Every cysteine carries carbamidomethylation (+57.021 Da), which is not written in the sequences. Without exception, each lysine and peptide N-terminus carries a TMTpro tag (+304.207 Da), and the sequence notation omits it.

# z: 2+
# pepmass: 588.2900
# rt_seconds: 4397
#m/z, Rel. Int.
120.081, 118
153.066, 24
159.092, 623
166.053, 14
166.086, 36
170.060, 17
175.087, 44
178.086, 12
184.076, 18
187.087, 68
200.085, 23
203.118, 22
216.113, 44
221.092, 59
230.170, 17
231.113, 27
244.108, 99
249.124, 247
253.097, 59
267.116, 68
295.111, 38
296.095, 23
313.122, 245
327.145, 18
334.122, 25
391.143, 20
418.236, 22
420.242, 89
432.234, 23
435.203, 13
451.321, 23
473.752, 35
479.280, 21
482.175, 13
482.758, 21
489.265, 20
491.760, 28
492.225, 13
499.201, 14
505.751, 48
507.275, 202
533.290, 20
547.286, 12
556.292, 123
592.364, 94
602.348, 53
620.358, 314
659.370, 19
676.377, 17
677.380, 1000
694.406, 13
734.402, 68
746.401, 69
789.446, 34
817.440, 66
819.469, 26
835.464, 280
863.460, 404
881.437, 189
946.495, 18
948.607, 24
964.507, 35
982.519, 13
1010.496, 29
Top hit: DSLGWM(+15.99)F
Confidence in the match: about even
Runners-up: DSIGWM(+15.99)F, about even
Leucine and isoleucine cannot be told apart here.
Matched peaks (top candidate): imm. F at 120.081, imm. W at 159.092, y1+ at 166.086, int GW-CO at 216.113, int GW at 244.108, y2-CH4SO+ at 249.124, y2-H2O+ at 295.111, y2+ at 313.122, int WM(+15.99) at 334.122, int GWM(+15.99) at 391.143, b1+ at 420.242, y3-CH4SO+ at 435.203, a2+ at 479.280, b2-H2O+ at 489.265, y4-CH4SO+ at 492.225, y3+ at 499.201, b2+ at 507.275, precursor-CH4SO++ at 556.292, a3+ at 592.364, b3-H2O+ at 602.348, b3+ at 620.358, b4-H2O+ at 659.370, b4+ at 677.380, a5+ at 835.464, b5+ at 863.460, b6-CH4SO+ at 946.495, b6+ at 1010.496

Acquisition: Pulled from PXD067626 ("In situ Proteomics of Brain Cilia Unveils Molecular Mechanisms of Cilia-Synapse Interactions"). This one is from Mus musculus. Sample conditions: extract: streptavidin-enriched biotinylated proteins; fraction: fraction 6. The proteins had been digested by trypsin. Fragmentation by HCD.